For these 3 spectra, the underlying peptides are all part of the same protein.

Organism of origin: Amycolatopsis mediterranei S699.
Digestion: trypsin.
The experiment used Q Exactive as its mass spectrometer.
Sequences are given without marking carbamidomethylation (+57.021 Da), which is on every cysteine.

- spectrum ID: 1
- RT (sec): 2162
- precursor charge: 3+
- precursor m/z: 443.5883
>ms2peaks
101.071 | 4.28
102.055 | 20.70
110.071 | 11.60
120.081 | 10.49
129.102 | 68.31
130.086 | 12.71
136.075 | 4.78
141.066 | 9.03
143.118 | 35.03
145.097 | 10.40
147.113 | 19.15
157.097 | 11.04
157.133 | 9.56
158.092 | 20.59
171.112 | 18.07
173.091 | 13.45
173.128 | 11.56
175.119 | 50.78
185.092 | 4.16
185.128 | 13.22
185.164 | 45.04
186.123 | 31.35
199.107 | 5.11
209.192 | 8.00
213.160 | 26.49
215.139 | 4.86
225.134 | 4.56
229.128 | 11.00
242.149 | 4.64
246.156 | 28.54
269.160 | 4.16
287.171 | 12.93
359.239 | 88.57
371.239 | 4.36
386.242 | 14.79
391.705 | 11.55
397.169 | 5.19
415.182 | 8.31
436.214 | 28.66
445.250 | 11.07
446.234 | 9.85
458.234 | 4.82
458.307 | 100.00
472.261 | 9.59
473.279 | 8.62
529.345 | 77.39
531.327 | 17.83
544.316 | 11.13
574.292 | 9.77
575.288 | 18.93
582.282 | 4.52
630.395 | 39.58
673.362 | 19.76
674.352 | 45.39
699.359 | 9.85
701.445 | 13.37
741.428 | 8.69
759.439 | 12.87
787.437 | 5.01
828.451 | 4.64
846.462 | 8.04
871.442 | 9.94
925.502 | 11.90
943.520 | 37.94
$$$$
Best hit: VGKTPSETAVLAR
Conf.: 99%
Competing matches: none
Assigned peaks: {"458.307": "y4", "359.239": "y3", "529.345": "y5", "129.102": "a2", "175.119": "y1", "185.164": "internal VL-CO", "630.395": "y6", "943.520": "y9", "143.118": "internal AV-CO", "186.123": "internal GK", "246.156": "y2", "213.160": "internal VL", "102.055": "imm E", "158.092": "y1-NH3", "171.112": "internal AV", "386.242": "b4", "173.091": "internal TA", "185.128": "internal LA", "287.171": "internal GKT", "759.439": "y7", "925.502": "y9-H2O", "391.705": "b8-H2O^2", "157.097": "b2", "229.128": "y2-NH3", "145.097": "internal TA-CO", "871.442": "b9", "699.359": "b7", "472.261": "y9^2", "157.133": "internal LA-CO", "741.428": "y7-H2O", "415.182": "internal TPSE", "846.462": "y8", "199.107": "internal TP", "242.149": "b5^2", "828.451": "y8-H2O", "185.092": "internal PS", "269.160": "internal GKT-H2O"}

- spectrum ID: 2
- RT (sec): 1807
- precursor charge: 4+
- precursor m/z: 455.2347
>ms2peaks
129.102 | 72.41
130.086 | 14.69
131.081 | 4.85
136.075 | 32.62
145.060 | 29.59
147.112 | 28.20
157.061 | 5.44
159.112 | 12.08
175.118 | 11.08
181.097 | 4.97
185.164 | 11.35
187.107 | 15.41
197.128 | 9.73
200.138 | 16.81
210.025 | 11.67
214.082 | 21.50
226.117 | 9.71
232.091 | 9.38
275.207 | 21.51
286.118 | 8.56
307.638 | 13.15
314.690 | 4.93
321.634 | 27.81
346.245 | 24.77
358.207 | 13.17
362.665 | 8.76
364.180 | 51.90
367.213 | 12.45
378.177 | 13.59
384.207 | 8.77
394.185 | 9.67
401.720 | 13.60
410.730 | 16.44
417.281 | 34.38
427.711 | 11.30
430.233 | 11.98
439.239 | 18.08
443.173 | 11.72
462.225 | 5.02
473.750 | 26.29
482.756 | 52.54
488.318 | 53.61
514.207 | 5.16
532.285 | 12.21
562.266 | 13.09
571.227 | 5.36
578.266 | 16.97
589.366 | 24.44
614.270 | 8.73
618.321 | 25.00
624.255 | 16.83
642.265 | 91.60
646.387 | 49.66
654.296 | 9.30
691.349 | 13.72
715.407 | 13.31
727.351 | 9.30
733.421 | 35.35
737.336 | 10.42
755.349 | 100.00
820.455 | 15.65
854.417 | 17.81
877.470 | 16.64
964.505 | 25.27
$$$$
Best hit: TM[Oxidation]GHAGAIVSGSSGTAAAKK
Conf.: 99%
Competing matches: none
Assigned peaks: {"755.349": "b8", "642.265": "b7", "129.102": "y1-H2O", "488.318": "y5", "482.756": "y11^2", "646.387": "y7", "733.421": "y8", "417.281": "y4", "145.060": "internal SG", "147.112": "y1", "321.634": "b7^2", "473.750": "y11-H2O^2", "964.505": "y11", "346.245": "y3", "589.366": "y6", "275.207": "y2", "214.082": "internal SGS-H2O", "439.239": "y10^2", "854.417": "b9", "578.266": "b7-CH4SO", "624.255": "b7-H2O", "200.138": "internal AK", "877.470": "y10", "410.730": "y9^2", "820.455": "y9", "187.107": "internal VS", "130.086": "y1-NH3", "691.349": "b8-CH4SO", "401.720": "y9-H2O^2", "378.177": "b8^2", "715.407": "y8-H2O", "358.207": "y8-H2O^2", "367.213": "y8^2", "532.285": "y12^2", "159.112": "internal VS-CO", "430.233": "y10-H2O^2", "443.173": "b4", "427.711": "b9^2", "737.336": "b8-H2O", "197.128": "y6^3", "232.091": "internal SGS", "727.351": "a8", "614.270": "a7", "286.118": "b6^2", "571.227": "b6", "514.207": "b5", "462.225": "b10-H2O^2", "314.690": "y7-H2O^2"}

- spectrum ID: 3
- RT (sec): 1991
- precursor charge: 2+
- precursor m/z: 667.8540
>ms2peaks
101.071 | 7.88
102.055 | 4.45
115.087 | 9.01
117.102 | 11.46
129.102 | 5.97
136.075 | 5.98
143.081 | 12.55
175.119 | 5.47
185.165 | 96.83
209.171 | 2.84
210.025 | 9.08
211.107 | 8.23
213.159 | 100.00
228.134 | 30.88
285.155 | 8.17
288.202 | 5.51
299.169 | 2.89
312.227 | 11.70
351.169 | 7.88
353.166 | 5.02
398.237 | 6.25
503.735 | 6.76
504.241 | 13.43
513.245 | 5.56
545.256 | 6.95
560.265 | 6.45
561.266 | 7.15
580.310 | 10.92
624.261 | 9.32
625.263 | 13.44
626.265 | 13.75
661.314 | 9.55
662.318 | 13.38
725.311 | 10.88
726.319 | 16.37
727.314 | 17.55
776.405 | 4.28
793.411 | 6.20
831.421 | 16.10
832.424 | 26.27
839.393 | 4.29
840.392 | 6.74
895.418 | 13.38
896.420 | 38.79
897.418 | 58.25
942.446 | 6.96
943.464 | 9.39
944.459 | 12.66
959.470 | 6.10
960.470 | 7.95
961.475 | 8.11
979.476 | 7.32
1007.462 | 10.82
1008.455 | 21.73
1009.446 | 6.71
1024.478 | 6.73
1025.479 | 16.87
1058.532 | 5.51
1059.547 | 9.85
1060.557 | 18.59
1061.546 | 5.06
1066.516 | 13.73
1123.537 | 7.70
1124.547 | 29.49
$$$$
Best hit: VIVQGLTGSEGM[Oxidation]K
Conf.: 99%
Competing matches: none
Assigned peaks: {"213.159": "b2", "185.165": "a2", "831.421": "y9-CH4SO", "895.418": "y9", "312.227": "b3", "725.311": "y7", "661.314": "y7-CH4SO", "624.261": "y6", "285.155": "internal VQG", "101.071": "imm Q", "351.169": "y3", "560.265": "y6-CH4SO", "398.237": "internal IVQG", "129.102": "y1-H2O", "102.055": "imm E", "299.169": "internal QGL"}

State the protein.
Succinate--CoA ligase [ADP-forming] subunit alpha (sucD, A0A9R0U686).

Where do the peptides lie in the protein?
VIVQGLTGSEGMK (11-23), TMGHAGAIVSGSSGTAAAKK (248-267), VGKTPSETAVLAR (277-289).

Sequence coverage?
46 of 296 residues (16%).